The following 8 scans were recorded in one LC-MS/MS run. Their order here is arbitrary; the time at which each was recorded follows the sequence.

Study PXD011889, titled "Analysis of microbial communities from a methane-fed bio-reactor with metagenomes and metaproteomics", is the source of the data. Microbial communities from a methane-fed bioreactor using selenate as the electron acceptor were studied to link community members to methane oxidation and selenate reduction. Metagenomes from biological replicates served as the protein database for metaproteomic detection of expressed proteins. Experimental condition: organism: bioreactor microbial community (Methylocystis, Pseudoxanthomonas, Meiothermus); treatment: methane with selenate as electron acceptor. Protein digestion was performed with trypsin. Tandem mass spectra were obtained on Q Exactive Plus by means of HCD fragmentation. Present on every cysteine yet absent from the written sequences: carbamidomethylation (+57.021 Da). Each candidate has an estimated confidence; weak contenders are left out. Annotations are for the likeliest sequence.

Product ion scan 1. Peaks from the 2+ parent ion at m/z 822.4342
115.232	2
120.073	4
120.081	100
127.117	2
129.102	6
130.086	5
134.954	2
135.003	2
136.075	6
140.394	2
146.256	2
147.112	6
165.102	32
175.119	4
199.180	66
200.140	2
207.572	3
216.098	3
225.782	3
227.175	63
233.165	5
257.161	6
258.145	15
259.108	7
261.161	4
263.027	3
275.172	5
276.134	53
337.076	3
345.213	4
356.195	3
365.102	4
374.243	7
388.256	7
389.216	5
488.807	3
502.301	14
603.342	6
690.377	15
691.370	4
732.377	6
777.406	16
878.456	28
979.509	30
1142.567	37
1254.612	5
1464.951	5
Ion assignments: {"immonium F": 120.081, "y1-H2O+": 129.102, "y1-NH3+": 130.086, "immonium Y": 136.075, "y1+": 147.112, "a2+": 199.180, "TN internal": 216.098, "b2+": 227.175, "LF-CO internal": 233.165, "y2-H2O+": 257.161, "y2-NH3+": 258.145, "LF internal": 261.161, "y2+": 275.172, "FQ internal": 276.134, "NLQ internal": 356.195, "b3+": 374.243, "y3+": 388.256, "LFQ internal": 389.216, "b4+": 502.301, "y5+": 603.342, "y6+": 690.377, "y7+": 777.406, "y8+": 878.456, "y9+": 979.509, "b10+": 1142.567}
Assignment: LLFQYTTSSTNLQK (high, 99%)
RT: 36.2 min

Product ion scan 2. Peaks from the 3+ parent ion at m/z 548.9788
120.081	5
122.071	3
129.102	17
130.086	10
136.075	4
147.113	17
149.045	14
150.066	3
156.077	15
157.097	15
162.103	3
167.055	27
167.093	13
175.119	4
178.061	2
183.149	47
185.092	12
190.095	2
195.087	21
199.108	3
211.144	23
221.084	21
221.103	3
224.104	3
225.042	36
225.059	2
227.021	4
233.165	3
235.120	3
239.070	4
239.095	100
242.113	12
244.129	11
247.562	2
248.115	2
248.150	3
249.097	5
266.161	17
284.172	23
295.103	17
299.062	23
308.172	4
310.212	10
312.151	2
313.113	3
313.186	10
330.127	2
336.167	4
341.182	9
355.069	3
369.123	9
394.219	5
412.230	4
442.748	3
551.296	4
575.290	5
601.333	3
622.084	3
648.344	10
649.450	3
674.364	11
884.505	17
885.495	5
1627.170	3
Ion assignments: {"y1-H2O+": 129.102, "y1-NH3+": 130.086, "immonium Y": 136.075, "y1+": 147.113, "a2+": 183.149, "b2+": 211.144, "PSG-H2O internal": 224.104, "PSG internal": 242.113, "SGV internal": 244.129, "y2-H2O+": 266.161, "y2+": 284.172, "IGH internal": 308.172, "PIV internal": 310.212, "PSGV internal": 341.182, "y6++": 394.219, "y3+": 412.230, "y7++": 442.748, "y4+": 575.290, "PIVYQ internal": 601.333, "y5+": 674.364, "y7+": 884.505}
Assignment: LPSGVIGHPIVYQHK (high, 99%)
RT: 24.3 min

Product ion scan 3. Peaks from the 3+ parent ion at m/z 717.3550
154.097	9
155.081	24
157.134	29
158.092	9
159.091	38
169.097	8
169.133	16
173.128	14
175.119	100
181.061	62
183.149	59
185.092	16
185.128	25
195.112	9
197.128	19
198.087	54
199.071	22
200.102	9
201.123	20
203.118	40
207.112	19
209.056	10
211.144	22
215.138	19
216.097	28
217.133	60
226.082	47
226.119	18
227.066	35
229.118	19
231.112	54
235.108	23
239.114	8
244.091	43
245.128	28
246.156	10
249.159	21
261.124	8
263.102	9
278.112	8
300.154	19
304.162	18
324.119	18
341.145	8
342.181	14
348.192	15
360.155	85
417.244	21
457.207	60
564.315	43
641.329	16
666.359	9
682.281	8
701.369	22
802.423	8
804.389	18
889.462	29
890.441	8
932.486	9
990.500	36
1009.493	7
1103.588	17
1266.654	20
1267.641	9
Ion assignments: {"y1-NH3+": 158.092, "y1+": 175.119, "a2+": 216.097, "b2-H2O+": 226.082, "b2-NH3+": 227.066, "b2+": 244.091, "DLA internal": 300.154, "y2+": 304.162, "b3-NH3+": 324.119, "b3+": 341.145, "y5-H2O++": 342.181, "LAY internal": 348.192, "PFD internal": 360.155, "y3+": 417.244, "DPPF internal": 457.207, "y4+": 564.315, "PPFDLA internal": 641.329, "b6-H2O+": 682.281, "y5+": 701.369, "y6+": 802.423, "y7+": 889.462, "y8+": 990.500, "y9+": 1103.588, "y10+": 1266.654}
Assignment: QDPPFDLAYITSTHFLER (high, 99%)
RT: 51.8 min

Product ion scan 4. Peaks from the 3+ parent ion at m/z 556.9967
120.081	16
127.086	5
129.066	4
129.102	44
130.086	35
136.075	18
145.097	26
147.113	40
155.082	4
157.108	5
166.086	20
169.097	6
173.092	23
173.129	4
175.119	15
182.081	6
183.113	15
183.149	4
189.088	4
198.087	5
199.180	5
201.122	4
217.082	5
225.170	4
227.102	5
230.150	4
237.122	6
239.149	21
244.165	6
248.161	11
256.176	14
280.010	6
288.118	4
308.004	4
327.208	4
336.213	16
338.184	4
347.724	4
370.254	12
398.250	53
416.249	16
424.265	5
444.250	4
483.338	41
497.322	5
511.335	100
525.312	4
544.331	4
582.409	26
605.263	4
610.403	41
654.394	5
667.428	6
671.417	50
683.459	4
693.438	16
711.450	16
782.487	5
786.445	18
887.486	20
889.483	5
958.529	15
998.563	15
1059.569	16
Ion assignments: {"b2-NH3++": 127.086, "GA internal": 129.066, "y1-H2O+": 129.102, "y1-NH3+": 130.086, "TA-CO internal": 145.097, "y1+": 147.113, "TA-H2O internal": 155.082, "PA internal": 169.097, "TA internal": 173.092, "VT-CO internal": 173.129, "VT-H2O internal": 183.113, "TD-CO internal": 189.088, "VT internal": 201.122, "TD internal": 217.082, "y2-H2O+": 230.150, "y2+": 248.161, "VR internal": 256.176, "ATD internal": 288.118, "y6++": 336.213, "a4+": 370.254, "b4+": 398.250, "y4+": 416.249, "VRPA internal": 424.265, "y8++": 444.250, "a5+": 483.338, "b5+": 511.335, "a6+": 582.409, "b6+": 610.403, "y6-NH3+": 654.394, "y6+": 671.417, "a7+": 683.459, "b7-H2O+": 693.438, "b7+": 711.450, "b8+": 782.487, "y7+": 786.445, "y8+": 887.486, "y9+": 958.529, "b10+": 998.563, "y10+": 1059.569}
Assignment: RLGAIVTATDVRPATK (high, 99%)
RT: 21.0 min

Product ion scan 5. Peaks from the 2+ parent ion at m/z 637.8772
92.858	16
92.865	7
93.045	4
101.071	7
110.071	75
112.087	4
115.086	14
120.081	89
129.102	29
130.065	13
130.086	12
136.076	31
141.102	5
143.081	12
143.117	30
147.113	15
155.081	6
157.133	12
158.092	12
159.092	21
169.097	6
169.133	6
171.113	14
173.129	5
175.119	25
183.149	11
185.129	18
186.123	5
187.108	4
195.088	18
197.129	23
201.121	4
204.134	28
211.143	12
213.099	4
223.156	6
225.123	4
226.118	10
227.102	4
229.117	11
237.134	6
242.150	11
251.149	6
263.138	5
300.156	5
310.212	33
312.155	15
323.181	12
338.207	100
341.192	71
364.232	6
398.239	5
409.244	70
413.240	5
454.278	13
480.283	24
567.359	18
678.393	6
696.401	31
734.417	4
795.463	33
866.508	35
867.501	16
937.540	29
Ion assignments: {"immonium Q": 101.071, "immonium H": 110.071, "AA-CO internal": 115.086, "y1-H2O+": 129.102, "y1-NH3+": 130.086, "AA internal": 143.081, "AV-CO internal": 143.117, "y1+": 147.113, "IA-CO internal": 157.133, "AV internal": 171.113, "IA internal": 185.129, "y2-H2O+": 186.123, "y2-NH3+": 187.108, "HG internal": 195.088, "a2+": 197.129, "VE-CO internal": 201.121, "y2+": 204.134, "LH-CO internal": 223.156, "b2+": 225.123, "VE internal": 229.117, "AAV internal": 242.150, "LH internal": 251.149, "AVE internal": 300.156, "a3+": 310.212, "y3-H2O+": 323.181, "b3+": 338.207, "y3+": 341.192, "LLH internal": 364.232, "y7++": 398.239, "b4+": 409.244, "AVEL internal": 413.240, "y4+": 454.278, "b5+": 480.283, "y5+": 567.359, "y6-H2O+": 678.393, "y6+": 696.401, "y7+": 795.463, "y8+": 866.508, "y9+": 937.540}
Assignment: [Gln->pyro-Glu]-QLIAAVELLHGK (high, 99%)
RT: 52.8 min

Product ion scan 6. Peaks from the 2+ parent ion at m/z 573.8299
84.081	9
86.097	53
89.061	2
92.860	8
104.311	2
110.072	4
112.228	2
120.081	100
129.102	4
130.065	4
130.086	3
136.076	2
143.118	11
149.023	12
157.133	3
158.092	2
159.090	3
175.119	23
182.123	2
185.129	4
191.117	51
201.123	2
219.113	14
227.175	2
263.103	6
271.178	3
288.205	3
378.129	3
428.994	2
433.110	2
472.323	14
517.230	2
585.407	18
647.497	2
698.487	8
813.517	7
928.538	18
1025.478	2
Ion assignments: {"immonium L/I": 86.097, "immonium F": 120.081, "IA-CO internal": 157.133, "y1-NH3+": 158.092, "y1+": 175.119, "IA internal": 185.129, "a2+": 191.117, "b2+": 219.113, "LI internal": 227.175, "FD internal": 263.103, "y2-NH3+": 271.178, "y2+": 288.205, "FDD internal": 378.129, "y4+": 472.323, "y5+": 585.407, "y6+": 698.487, "y7+": 813.517, "y8+": 928.538}
Assignment: AFDDLIAILR (high, 99%)
RT: 53.6 min

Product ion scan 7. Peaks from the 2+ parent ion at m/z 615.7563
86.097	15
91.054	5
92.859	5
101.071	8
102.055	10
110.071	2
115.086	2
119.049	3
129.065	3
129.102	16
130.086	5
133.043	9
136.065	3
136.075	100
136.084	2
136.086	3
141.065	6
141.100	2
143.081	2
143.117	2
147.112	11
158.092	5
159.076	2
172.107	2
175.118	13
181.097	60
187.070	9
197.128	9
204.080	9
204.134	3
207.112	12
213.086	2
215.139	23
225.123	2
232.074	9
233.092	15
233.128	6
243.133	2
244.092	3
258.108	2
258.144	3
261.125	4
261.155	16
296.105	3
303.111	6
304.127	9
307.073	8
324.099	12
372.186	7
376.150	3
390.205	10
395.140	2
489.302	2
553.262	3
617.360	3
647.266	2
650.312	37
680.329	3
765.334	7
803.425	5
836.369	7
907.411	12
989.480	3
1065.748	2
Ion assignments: {"immonium E": 102.055, "AA-CO internal": 115.086, "y1-H2O+": 129.102, "y1-NH3+": 130.086, "immonium C(cam)": 133.043, "immonium Y": 136.075, "AA internal": 143.081, "y1+": 147.112, "AD-CO internal": 159.076, "AD internal": 187.070, "CA-CO internal": 204.080, "y2+": 204.134, "DP internal": 213.086, "CA internal": 232.074, "PY-CO internal": 233.128, "EGG internal": 244.092, "AAD internal": 258.108, "PY internal": 261.125, "y3+": 261.155, "a2+": 296.105, "CAA internal": 303.111, "b2+": 324.099, "y4-H2O+": 372.186, "DPY internal": 376.150, "y4+": 390.205, "b3+": 395.140, "y5+": 553.262, "y6+": 650.312, "y7+": 765.334, "y8+": 836.369, "y9+": 907.411}
Assignment: YCAADPYEGGK (high, 99%)
RT: 16.9 min

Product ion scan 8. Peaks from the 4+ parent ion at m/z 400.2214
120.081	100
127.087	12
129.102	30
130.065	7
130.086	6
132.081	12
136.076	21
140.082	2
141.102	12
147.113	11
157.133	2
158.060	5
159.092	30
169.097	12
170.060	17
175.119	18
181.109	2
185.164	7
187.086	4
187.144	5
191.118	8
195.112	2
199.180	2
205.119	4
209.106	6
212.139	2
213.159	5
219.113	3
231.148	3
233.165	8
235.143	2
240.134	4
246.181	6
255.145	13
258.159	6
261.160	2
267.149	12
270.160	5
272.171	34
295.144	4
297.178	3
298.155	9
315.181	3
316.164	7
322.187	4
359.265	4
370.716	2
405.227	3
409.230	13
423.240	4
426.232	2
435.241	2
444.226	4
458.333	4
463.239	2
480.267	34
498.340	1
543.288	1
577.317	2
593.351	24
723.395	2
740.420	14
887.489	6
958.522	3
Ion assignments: {"immonium F": 120.081, "PA-CO internal": 141.102, "immonium W": 159.092, "PA internal": 169.097, "y1+": 175.119, "AF-CO internal": 191.118, "y3++": 205.119, "AF internal": 219.113, "FL-CO internal": 233.165, "y2-NH3+": 255.145, "a2+": 258.159, "FL internal": 261.160, "FF-CO internal": 267.149, "y2+": 272.171, "FF internal": 295.144, "y5++": 297.178, "WK internal": 315.181, "PAF internal": 316.164, "LAH internal": 322.187, "y6++": 370.716, "y3+": 409.230, "KEPA internal": 426.232, "WKE internal": 444.226, "y4-NH3+": 463.239, "y4+": 480.267, "b4+": 543.288, "y5+": 593.351, "y6-NH3+": 723.395, "y6+": 740.420, "y7+": 887.489, "y8+": 958.522}
Assignment: VWKEPAFFLAHPR (high, 99%)
RT: 35.7 min